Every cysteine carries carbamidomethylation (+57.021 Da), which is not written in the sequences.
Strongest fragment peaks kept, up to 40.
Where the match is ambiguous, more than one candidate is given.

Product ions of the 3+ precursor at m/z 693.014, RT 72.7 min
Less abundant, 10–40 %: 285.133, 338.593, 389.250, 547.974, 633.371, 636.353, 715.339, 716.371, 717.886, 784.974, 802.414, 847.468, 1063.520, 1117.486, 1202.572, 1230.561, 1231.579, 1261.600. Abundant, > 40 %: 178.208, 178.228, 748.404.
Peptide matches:
* FHSETLTEGDLVDLMK[+114.0429]K | good
* FHSETLTEGDLVDLMKK[+114.0429] | speculative
The fragments leave the site open.
Modified residues: a diglycine remnant of ubiquitin on K16 | Chemical formula: C90H145N23O31S | Calculated mass: 2076.0198 Da | Share of listed intensity explained: 45% | Taxon: Homo sapiens | Neutral mass: 2076.020 Da | Residues whose order the peaks leave open: F1-H2, S3-L6, T7-D10, L14-M15, K16-K17
Annotation under the best match: {"285.133": "b2", "389.250": "y2", "633.371": "y4", "715.339": "b6", "748.404": "y5", "847.468": "y6", "1117.486": "b10", "1202.572": "a11", "1230.561": "b11"}

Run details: The sample was taken from Homo sapiens. Sample conditions: strain: HEK293T; material: cells; genotype: mysterin RING finger and ATPase mutant (H4014N/K2426A/K2775A) overexpression; extract: K-ε-GG ubiquitin remnant peptide enrichment. For digestion, trypsin was used. Instrument: Orbitrap Fusion Lumos; fragmentation: HCD.